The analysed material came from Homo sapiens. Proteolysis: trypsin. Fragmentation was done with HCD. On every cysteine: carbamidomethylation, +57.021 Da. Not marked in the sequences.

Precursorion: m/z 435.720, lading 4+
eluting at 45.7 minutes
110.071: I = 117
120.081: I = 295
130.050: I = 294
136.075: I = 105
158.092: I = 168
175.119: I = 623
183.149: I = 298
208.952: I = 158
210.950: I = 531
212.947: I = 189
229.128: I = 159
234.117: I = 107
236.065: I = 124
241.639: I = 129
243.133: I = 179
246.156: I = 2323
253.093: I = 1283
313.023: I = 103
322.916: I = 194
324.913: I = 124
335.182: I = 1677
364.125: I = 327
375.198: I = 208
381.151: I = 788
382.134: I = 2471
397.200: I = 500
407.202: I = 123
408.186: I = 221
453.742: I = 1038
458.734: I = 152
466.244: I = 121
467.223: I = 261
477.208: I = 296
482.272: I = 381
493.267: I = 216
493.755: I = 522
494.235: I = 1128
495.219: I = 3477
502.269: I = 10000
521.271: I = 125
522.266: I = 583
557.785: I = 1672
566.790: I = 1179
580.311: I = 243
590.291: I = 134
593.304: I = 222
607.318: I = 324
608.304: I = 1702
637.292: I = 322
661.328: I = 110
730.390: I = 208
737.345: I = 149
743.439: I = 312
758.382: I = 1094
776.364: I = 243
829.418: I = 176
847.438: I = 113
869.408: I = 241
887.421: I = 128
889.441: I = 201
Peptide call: DHQ[Deamidated]LLEPIRDFEAR
Chance of being right: 90%
Formula: C76H118N22O25
Theoretical neutral mass: 1738.8638 Da
Bond coverage: 12 of 13
Taxon: Homo sapiens
Observed mass: 1738.851 Da
Order taken from the database: D1-H2
Matched peaks:
110.071: I = 117 [Imm-H]
120.081: I = 295 [Imm-F]
130.050: I = 294 [none]
136.075: I = 105 [none]
158.092: I = 168 [y1-NH3]
175.119: I = 623 [y1]
183.149: I = 298 [none]
208.952: I = 158 [none]
210.950: I = 531 [none]
212.947: I = 189 [none]
229.128: I = 159 [y2-NH3]
234.117: I = 107 [none]
236.065: I = 124 [none]
241.639: I = 129 [none]
243.133: I = 179 [int. Q[Deamidated]L]
246.156: I = 2323 [y2]
253.093: I = 1283 [b2]
313.023: I = 103 [none]
322.916: I = 194 [none]
324.913: I = 124 [none]
335.182: I = 1677 [y8 3+]
364.125: I = 327 [b3-H2O]
375.198: I = 208 [y3]
381.151: I = 788 [none]
382.134: I = 2471 [b3]
397.200: I = 500 [y6 2+]
407.202: I = 123 [none]
408.186: I = 221 [none]
453.742: I = 1038 [y7 2+]
458.734: I = 152 [none]
466.244: I = 121 [none]
467.223: I = 261 [a4]
477.208: I = 296 [b4-H2O]
482.272: I = 381 [int. PIRD]
493.267: I = 216 [y8-H2O 2+]
493.755: I = 522 [y8-NH3 2+]
494.235: I = 1128 [none]
495.219: I = 3477 [b4]
502.269: I = 10000 [y8 2+]
521.271: I = 125 [none]
522.266: I = 583 [y4]
557.785: I = 1672 [y9-H2O 2+]
566.790: I = 1179 [y9 2+]
580.311: I = 243 [a5]
590.291: I = 134 [b5-H2O]
593.304: I = 222 [none]
607.318: I = 324 [none]
608.304: I = 1702 [b5]
637.292: I = 322 [y5]
661.328: I = 110 [none]
730.390: I = 208 [none]
737.345: I = 149 [b6]
743.439: I = 312 [none]
758.382: I = 1094 [int. PIRDFE]
776.364: I = 243 [y6-NH3]
829.418: I = 176 [none]
847.438: I = 113 [none]
869.408: I = 241 [none]
887.421: I = 128 [none]
889.441: I = 201 [none]